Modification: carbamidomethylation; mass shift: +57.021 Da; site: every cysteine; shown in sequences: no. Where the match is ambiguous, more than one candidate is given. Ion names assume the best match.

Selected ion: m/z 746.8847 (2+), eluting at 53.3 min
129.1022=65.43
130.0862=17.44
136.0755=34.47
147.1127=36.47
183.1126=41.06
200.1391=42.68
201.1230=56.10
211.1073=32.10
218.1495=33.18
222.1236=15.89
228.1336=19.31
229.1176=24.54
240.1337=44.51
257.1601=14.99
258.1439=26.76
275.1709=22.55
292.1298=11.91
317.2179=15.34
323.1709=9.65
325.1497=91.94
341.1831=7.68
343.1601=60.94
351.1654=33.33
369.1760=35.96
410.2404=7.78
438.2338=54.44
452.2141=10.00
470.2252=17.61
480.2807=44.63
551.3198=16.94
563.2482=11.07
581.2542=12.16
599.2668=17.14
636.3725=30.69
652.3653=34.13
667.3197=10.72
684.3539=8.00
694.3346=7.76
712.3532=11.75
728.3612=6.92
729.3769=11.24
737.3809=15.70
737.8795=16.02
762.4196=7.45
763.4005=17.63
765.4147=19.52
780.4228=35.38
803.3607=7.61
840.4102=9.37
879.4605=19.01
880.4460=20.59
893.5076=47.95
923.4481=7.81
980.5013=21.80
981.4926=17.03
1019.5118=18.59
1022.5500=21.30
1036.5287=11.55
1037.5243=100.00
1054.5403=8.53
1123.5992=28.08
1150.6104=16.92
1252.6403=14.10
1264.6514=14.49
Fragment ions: y1 (147.1127); y2 (218.1495); y3 (317.2179); y4 (480.2807); y6 (636.3725); y7 (765.4147); y8 (879.4605); y9 (980.5013); y10 (1037.5243); y11 (1150.6104); y12 (1264.6514); b2 (229.1176); b3 (343.1601); b7 (728.3612); y1-H2O (129.1022); y1-NH3 (130.0862); y2-H2O (200.1391); y10-H2O (1019.5118); b2-H2O (211.1073); b3-H2O (325.1497); b4-H2O (438.2338); a2 (201.1230); precursor-H2O^2 (737.8795); internal-NL (228.1336); imm(Y) (136.0755)
Proposed peptide: EVNLGTNEGVYVAK (prob. 0.99)
PTMs: none | Formula: C65H105N17O23 | Calculated mass: 1491.7569 Da | Explained intensity: 56% | Protein's organism: Segatella baroniae

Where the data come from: The sample analysed here came from Segatella baroniae B14. Sample details: strain: B14; material: cells; medium: M2-B. Digestion protease: trypsin. Run on Q Exactive HF, fragmented with HCD.